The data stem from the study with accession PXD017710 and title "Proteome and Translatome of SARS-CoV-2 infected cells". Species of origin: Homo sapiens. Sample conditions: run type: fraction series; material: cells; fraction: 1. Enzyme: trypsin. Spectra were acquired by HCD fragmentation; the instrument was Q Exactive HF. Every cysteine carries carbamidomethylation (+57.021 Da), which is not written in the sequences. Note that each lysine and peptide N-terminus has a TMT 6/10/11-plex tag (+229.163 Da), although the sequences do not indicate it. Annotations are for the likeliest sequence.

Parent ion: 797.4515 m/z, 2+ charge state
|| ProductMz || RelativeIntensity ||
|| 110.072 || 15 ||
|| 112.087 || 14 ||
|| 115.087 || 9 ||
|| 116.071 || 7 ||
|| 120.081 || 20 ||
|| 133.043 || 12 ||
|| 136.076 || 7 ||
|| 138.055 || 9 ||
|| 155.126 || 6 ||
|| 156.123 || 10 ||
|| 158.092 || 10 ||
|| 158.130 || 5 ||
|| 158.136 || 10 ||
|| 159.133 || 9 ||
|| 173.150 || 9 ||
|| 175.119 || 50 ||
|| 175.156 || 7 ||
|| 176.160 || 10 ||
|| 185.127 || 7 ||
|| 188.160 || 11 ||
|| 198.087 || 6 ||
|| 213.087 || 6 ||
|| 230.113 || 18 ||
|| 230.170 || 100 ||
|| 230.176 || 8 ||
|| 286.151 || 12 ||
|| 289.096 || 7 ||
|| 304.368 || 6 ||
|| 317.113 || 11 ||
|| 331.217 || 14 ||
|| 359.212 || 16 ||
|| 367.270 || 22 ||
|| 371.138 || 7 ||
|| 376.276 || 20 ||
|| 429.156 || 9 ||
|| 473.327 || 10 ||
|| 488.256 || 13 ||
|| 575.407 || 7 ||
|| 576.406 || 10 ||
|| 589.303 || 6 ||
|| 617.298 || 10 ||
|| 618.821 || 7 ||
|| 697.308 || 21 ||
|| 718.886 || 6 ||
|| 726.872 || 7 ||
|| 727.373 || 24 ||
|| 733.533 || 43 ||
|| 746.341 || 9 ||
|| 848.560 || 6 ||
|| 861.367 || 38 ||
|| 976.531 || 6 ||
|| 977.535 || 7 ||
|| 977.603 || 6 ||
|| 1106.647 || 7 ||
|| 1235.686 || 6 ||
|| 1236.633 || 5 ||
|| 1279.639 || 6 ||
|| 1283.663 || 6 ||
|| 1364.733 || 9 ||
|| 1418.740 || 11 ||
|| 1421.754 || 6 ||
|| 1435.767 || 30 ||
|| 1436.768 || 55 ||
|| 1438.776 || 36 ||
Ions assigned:
  230.170 intact tag
  331.217 a1
  359.212 b1
  376.276 y1
  488.256 b2
  589.303 a3
  617.298 b3
  733.533 y2
  746.341 b4
  848.560 y3
  861.367 b5
  977.603 y4
  1106.647 y5
  1235.686 y6
Call: EEEEDKK (0.99)
Modifications: only the fixed ones
Elemental formula: C60[13C]12H119N12[15N]3O24
Calculated mass: 1592.8866 Da
Mass error: +1.2 ppm
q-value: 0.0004
Protein match: Calreticulin (CALR, P27797)
Taxon: Homo sapiens
Order taken from the database: none